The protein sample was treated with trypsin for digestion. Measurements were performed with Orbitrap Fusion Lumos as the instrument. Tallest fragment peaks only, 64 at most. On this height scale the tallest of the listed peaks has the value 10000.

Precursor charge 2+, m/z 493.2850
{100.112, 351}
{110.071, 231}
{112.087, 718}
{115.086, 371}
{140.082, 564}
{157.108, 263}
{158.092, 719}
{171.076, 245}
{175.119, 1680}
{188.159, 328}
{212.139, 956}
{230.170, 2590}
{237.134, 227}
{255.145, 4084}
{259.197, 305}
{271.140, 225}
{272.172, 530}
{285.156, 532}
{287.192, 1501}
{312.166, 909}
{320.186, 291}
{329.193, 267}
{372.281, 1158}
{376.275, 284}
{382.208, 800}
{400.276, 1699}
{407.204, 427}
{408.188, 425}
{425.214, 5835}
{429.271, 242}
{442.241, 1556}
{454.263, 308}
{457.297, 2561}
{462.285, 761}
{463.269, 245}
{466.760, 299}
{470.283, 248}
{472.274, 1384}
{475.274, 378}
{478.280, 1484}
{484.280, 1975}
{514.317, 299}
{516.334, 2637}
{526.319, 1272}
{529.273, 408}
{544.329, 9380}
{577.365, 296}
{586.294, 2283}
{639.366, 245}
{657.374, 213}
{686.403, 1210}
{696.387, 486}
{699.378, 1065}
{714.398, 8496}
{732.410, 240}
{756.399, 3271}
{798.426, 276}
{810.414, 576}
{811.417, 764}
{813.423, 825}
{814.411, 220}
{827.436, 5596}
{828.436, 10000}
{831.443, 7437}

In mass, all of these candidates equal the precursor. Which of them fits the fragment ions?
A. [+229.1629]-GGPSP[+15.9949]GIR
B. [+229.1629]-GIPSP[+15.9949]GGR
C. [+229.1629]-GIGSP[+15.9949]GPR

C. Matched ions (b and y): 3 for A, 5 for B and 13 for C.

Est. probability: 0.90
Peak labels: 112.087 is imm R-NH3, 157.108 is y1-H2O, 158.092 is y1-NH3, 171.076 is internal-P[+15.9949]G, 175.119 is y1, 230.170 is tag ion, 255.145 is y2-NH3, 259.197 is a1, 272.172 is y2, 287.192 is b1, 312.166 is y3-NH3, 329.193 is y3, 372.281 is a2, 400.276 is b2, 425.214 is y4-NH3, 442.241 is y4, 457.297 is b3, 484.280 is p-H2O^2, 516.334 is a4, 526.319 is b4-H2O, 529.273 is y5, 544.329 is b4, 586.294 is y6, 639.366 is b5-H2O, 657.374 is b5, 686.403 is a6, 696.387 is b6-H2O, 699.378 is y7, 714.398 is b6